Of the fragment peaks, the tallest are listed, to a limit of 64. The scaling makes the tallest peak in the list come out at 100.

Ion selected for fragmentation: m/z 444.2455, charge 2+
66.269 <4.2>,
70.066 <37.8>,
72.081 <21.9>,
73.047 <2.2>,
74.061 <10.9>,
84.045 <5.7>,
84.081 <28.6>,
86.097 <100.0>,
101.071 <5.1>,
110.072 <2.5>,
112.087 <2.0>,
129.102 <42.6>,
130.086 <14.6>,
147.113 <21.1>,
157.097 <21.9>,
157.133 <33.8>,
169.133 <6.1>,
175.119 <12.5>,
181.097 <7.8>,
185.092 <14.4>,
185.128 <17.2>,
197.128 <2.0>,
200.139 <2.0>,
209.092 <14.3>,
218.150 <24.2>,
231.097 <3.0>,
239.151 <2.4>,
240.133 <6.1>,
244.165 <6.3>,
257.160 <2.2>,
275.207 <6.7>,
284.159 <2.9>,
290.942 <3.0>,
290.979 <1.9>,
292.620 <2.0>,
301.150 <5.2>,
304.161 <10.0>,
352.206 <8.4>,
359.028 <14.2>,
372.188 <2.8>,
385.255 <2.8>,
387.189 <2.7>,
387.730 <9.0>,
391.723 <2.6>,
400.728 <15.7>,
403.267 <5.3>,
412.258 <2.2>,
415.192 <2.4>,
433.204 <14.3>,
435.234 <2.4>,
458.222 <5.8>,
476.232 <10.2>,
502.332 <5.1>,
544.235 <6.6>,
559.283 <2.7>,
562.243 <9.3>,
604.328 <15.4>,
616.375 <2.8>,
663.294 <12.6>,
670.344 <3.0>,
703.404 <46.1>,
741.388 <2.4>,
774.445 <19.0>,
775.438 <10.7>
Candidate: SPVKEEAK
Probability: 99%
Mods: none; Precursor mass error: +0.5 ppm; Backbone bonds with an ion: 6 of 7; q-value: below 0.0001; Precursor neutral mass: 886.476 Da
Peak assignments:
- imm P, 70.066
- imm V, 72.081
- imm E-H2O, 84.045
- imm K-NH3, 84.081
- y1-H2O, 129.102
- y1-NH3, 130.086
- y1, 147.113
- a2, 157.097
- b2, 185.092
- y2-H2O, 200.139
- y2, 218.150
- b3, 284.159
- y6++, 352.206
- internal-KEE, 387.189
- y7-H2O++, 391.723
- y7++, 400.728
- b4, 412.258
- prec-H2O++, 435.234
- y4-H2O, 458.222
- y4, 476.232
- y5, 604.328
- b6, 670.344
- y6, 703.404
- b7, 741.388
Apparently also in the isolation window: IASNVQKK/2 at m/z 444.27, with b2 185.128, y2 275.207, y3 403.267, y4 502.332, y5 616.375, y7 774.445

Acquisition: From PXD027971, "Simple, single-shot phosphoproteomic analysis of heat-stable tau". The study covers Macaca mulatta and Rattus norvegicus. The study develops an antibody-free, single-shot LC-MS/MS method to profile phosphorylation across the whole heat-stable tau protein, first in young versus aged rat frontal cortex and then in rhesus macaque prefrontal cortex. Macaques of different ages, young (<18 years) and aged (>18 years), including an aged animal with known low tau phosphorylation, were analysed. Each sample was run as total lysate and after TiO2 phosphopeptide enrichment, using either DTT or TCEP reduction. Experimental condition: material: dorsolateral prefrontal cortex; time: 25.3 years of age; age group: aged; extract: heat-stable fraction, total lysate (unenriched). The digesting enzyme was trypsin. MS used: Q Exactive.